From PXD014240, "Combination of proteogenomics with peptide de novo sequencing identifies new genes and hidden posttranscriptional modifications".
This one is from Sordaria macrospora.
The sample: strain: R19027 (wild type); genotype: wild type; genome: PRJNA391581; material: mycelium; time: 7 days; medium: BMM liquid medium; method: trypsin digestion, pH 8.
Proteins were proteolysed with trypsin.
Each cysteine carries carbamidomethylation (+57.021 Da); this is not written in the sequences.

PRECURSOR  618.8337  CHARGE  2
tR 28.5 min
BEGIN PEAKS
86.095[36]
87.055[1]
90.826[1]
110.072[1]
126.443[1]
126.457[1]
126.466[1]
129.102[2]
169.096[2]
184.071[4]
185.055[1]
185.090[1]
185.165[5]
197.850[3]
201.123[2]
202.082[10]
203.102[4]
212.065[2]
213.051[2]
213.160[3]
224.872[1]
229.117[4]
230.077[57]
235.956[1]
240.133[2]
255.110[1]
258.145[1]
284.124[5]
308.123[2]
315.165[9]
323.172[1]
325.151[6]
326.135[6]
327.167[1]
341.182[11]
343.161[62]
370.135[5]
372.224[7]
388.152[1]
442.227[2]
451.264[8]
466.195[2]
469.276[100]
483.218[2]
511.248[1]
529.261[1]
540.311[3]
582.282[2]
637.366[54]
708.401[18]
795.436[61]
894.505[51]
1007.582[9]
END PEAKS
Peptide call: NDIVSAPAPPQK - near certain, 99%
Chemical formula: C54H89N15O18
Monoisotopic mass: 1235.6510 Da
Error: +1.5 ppm
Bonds covered: 8 of 11
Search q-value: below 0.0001
From protein: DEAD/DEAH box helicase (SMACR_01134, A0A8S8ZM46)
Residues: 1712-1723
Species: Sordaria macrospora
Neutral mass: 1235.653 Da
Order not fixed by the main ion series: N1-D2, P10-K12
Interpreted peaks:
  372.22 y3+
  469.28 y4+
  540.31 y5+
  637.37 y6+
  708.40 y7+
  795.44 y8+
  894.51 y9+
  1007.58 y10+
  230.08 b2+
  343.16 b3+
  442.23 b4+
  529.26 b5+
  129.10 y1-H2O+
  258.15 y2-NH3+
  451.26 y4-H2O+
  212.07 b2-H2O+
  213.05 b2-NH3+
  325.15 b3-H2O+
  326.14 b3-NH3+
  511.25 b5-H2O+
  582.28 b6-H2O+
  87.06 a1+
  202.08 a2+
  315.17 a3+
  169.10 internal AP
  185.17 internal IV-CO
  201.12 internal DI-CO
  213.16 internal IV
  229.12 internal DI
  240.13 internal APA
  323.17 internal PPQ
  327.17 internal SAPA
  86.10 L/I immonium